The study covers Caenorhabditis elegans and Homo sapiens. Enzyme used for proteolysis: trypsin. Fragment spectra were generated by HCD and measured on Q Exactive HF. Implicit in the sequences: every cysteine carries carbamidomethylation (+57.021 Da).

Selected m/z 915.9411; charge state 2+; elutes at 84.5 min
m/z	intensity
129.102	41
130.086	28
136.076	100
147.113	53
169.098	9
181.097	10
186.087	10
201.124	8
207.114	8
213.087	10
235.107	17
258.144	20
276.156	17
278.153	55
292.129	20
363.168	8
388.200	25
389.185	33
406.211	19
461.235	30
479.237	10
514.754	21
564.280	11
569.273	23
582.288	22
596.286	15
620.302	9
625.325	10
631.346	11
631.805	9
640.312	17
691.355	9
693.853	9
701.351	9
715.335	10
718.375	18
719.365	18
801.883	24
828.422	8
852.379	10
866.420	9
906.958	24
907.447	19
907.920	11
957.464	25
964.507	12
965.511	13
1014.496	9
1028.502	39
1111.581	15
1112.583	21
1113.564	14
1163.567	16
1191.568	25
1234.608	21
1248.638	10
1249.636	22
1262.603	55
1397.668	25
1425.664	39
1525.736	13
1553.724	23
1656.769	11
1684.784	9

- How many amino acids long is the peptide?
  Length: 15 residues.

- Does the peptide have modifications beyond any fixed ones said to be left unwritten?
  No modifications to list.

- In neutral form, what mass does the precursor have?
  Computed: 1829.868 Da. Method: (m/z − 1.00728) × 2.

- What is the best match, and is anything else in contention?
  VESRNELEAYAYQMK
Match confidence: confident

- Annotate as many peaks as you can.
  immonium Y 136.08; b11 1262.60; y2 278.15; y1 147.11; y1-H2O 129.10; b12 1425.66; b9 1028.50; y3-NH3 389.19; y1-NH3 130.09; a12 1397.67; y3-H2O 388.20; b10 1191.57; b8 957.46; y13 2+ 801.88; y4 569.27; b13 1553.72; a11 1234.61; b9 2+ 514.75; YQ internal 292.13; y3 406.21; y5 640.31; AY internal 235.11; a10 1163.57; b10 2+ 596.29; a13 1525.74; b6 715.34; b8 2+ 479.24; b11 2+ 631.81; b7 828.42; AY-CO internal 207.11; a2 201.12; AYQ internal 363.17

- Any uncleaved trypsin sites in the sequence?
  1 skipped, after R4.

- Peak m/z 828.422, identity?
  m/z 828.422 corresponds to b7, i.e. the first 7 residues (VESRNEL), charge 1+.